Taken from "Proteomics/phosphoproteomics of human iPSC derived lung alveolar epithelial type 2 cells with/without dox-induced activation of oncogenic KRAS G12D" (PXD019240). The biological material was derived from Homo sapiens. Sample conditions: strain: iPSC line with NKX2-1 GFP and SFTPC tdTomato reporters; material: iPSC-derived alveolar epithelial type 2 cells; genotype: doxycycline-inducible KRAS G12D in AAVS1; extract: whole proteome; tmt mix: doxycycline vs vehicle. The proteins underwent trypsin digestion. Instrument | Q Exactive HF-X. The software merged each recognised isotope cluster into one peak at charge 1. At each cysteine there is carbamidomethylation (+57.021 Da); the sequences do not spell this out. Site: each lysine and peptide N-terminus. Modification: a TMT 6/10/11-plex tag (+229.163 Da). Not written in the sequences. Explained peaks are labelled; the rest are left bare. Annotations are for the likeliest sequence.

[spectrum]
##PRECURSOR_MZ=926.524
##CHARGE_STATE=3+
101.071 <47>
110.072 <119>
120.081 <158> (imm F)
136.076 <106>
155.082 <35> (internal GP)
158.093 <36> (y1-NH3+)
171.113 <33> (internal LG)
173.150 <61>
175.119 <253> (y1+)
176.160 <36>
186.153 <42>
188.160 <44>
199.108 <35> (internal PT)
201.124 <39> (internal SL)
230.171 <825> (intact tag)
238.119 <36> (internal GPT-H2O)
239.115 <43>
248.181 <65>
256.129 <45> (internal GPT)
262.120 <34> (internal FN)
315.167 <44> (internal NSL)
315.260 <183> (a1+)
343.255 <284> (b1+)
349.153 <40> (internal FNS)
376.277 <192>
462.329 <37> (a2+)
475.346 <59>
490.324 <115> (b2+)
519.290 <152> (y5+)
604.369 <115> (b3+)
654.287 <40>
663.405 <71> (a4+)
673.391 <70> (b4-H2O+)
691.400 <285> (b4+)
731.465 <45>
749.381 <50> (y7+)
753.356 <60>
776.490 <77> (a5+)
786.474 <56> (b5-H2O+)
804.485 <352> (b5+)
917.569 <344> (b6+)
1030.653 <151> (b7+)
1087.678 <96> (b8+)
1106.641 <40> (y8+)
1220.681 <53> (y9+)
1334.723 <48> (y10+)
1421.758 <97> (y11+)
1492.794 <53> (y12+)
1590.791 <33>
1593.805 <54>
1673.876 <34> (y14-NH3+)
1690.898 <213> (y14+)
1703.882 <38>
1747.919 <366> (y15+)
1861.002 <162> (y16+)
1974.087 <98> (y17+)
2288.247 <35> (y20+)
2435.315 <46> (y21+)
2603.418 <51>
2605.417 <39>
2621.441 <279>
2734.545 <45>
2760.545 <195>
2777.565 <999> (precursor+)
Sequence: LFNSLLLGPTASNNKTEGSSLR [99%]
Mods: only the fixed ones | Bonds covered: 16 of 21 | From protein: Lysine-specific demethylase 3B (KDM3B, Q7LBC6) | Species: Homo sapiens